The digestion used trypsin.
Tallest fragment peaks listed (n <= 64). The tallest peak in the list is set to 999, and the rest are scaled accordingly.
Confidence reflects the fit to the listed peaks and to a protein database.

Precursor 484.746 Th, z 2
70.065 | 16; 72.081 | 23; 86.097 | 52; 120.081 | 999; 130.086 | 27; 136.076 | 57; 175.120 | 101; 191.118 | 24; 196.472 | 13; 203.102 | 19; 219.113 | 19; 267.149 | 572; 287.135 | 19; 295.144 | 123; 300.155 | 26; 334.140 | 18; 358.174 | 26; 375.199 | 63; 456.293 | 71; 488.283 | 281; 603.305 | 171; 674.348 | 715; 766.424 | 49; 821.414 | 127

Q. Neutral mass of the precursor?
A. Subtract 1.00728 from the m/z and multiply the result by 2: 967.477 Da.

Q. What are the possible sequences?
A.
1. FFADLAER (near certain)

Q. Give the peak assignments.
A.
175.12 y(1)
375.20 y(3)
488.28 y(4)
603.31 y(5)
674.35 y(6)
821.41 y(7)
295.14 b(2)
287.14 y(2)-NH3
358.17 y(3)-NH3
267.15 a(2)
191.12 FA-CO internal
219.11 FA internal
300.16 ADL internal
334.14 FAD internal
86.10 imm(L/I)
120.08 imm(F)

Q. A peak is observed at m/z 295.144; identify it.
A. Peak m/z 295.144 -> b(2): the first 2 residues (FF), charge 1+.

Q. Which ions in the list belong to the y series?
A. y1, y3, y4, y5, y6 and y7.

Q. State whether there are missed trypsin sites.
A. None present.

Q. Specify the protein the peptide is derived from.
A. Dolichyl-diphosphooligosaccharide--protein glycosyltransferase subunit WBP1 (SMACR_01348, A0A8S8ZQY6), residues 42 to 49.